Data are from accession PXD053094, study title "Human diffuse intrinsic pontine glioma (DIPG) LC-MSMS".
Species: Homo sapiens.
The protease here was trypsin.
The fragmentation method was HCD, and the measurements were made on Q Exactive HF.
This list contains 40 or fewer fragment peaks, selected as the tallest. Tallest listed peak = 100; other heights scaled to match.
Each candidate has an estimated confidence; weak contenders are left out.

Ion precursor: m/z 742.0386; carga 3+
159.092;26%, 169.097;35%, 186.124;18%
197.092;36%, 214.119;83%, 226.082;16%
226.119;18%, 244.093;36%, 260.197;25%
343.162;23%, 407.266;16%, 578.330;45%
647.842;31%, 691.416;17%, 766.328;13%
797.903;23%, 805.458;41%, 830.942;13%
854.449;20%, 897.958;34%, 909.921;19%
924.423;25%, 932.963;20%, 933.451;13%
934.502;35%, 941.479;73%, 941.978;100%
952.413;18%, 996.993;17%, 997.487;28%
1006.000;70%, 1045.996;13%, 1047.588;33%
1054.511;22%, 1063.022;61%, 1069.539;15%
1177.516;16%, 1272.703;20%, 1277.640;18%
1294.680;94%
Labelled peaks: no ion series assigned
What it could be: no peptide assigned